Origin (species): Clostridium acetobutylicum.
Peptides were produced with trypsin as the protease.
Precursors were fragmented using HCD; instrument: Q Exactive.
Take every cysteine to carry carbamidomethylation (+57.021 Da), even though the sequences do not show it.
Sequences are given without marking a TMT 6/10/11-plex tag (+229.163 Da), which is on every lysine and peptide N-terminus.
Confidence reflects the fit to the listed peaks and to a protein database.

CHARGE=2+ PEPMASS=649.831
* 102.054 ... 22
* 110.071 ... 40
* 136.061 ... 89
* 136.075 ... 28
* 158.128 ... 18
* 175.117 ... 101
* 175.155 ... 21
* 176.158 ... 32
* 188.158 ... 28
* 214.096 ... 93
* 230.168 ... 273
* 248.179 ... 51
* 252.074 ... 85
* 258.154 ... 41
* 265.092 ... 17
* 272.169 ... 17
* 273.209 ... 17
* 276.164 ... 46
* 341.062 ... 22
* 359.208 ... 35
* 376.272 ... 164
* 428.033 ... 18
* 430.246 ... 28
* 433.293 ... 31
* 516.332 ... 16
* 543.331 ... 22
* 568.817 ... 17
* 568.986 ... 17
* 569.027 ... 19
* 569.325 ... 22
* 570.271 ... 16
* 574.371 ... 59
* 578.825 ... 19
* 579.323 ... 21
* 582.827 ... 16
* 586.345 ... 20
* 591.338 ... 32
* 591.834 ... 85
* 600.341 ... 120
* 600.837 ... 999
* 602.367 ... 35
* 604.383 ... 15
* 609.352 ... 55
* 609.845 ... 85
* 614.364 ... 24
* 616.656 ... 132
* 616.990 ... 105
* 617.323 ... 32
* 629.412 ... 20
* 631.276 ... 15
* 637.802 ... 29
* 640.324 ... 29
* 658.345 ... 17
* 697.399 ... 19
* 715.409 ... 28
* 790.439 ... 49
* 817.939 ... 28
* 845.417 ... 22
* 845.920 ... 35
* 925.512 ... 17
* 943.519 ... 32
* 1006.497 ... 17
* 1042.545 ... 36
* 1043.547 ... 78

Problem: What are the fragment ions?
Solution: y1 (175.117); b1 (359.208); b2 (430.246); b3 (543.331); b4 (614.364); b5 (715.409); b7 (943.519); y2-H3PO4 (258.154); y6-H3PO4 (658.345); b5-H2O (697.399); b7-H2O (925.512); precursor-H3PO4^2 (600.837); immonium E (102.054); tag ion (230.168)

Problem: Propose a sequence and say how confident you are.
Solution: EAIATVET(ph)R [90%] / EAIAT(ph)VETR [10%]
Same sequence; the site is what is uncertain.

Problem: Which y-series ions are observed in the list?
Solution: y1.

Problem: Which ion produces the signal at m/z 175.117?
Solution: The ion at m/z 175.117 is y1, corresponding to the last residue (R), charge 1+.